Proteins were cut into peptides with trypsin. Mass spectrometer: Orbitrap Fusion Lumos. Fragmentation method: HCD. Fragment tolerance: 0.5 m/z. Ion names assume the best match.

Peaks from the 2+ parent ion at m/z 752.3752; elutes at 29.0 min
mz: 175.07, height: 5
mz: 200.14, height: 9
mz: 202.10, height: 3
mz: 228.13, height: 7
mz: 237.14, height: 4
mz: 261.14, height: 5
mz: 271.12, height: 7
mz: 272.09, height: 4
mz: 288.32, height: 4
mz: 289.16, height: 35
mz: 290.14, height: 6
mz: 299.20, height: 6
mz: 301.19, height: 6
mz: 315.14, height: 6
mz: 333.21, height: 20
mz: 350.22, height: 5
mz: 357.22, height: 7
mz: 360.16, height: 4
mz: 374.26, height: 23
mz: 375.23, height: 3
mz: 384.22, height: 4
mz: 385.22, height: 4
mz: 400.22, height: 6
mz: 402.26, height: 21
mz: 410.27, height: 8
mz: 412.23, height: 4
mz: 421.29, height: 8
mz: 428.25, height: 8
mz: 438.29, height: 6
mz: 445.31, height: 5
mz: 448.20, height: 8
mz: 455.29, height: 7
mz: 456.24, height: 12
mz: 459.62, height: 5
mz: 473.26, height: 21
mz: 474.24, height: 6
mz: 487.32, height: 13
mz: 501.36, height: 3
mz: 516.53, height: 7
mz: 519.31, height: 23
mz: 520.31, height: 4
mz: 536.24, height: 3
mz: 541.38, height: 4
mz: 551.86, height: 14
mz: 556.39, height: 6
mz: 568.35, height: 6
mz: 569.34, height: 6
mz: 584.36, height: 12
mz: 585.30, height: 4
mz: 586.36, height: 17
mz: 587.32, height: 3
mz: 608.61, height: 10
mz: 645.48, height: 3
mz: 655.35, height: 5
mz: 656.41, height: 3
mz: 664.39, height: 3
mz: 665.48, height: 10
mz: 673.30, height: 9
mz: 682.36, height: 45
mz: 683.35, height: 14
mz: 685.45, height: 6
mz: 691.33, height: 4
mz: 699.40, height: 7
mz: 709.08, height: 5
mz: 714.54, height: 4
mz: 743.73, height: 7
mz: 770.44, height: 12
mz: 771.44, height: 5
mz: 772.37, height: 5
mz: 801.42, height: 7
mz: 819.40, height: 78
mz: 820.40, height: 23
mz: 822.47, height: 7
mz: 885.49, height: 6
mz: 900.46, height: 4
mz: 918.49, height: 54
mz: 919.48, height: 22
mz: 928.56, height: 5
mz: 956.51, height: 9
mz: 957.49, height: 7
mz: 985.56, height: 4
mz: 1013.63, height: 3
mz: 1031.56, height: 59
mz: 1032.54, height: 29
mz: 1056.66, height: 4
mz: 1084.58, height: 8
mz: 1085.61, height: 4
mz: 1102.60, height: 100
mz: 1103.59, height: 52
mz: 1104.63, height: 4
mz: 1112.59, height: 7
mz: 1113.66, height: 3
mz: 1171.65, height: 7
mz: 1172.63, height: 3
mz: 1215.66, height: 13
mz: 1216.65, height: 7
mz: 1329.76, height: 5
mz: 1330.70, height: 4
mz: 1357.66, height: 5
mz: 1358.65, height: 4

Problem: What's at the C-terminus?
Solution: Lysine [K].

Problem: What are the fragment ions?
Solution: 175.07 -> b2, 261.14 -> a3, 271.12 -> b3-H2O, 289.16 -> b3, 333.21 -> y3, 374.26 -> a4, 384.22 -> b4-H2O, 402.26 -> b4, 410.27 -> y7++, 445.31 -> a5, 448.20 -> y4, 455.29 -> b5-H2O, 456.24 -> b5-NH3, 473.26 -> b5, 474.24 -> b5 isotope, 501.36 -> y5-H2O, 519.31 -> y5, 520.31 -> y5 isotope, 551.86 -> y10++, 568.35 -> b6-H2O, 569.34 -> b6-NH3, 586.36 -> b6, 587.32 -> b6 isotope, 608.61 -> y11++, 664.39 -> y6-H2O, 665.48 -> y12++, 682.36 -> y6, 683.35 -> y6 isotope, 685.45 -> b7, 801.42 -> y7-H2O, 819.40 -> y7, 820.40 -> y7 isotope, 822.47 -> b8, 900.46 -> y8-H2O, 918.49 -> y8, 919.48 -> y8 isotope, 985.56 -> b9, 1013.63 -> y9-H2O, 1031.56 -> y9, 1032.54 -> y9 isotope, 1056.66 -> b10, 1084.58 -> y10-H2O, 1102.60 -> y10, 1103.59 -> y10 isotope, 1171.65 -> b11, 1172.63 -> b11 isotope, 1215.66 -> y11, 1216.65 -> y11 isotope, 1329.76 -> y12, 1330.70 -> y12 isotope, 1357.66 -> b13, 1358.65 -> b13 isotope

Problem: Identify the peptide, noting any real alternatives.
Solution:
1) SSNIALVHYADGEK: secure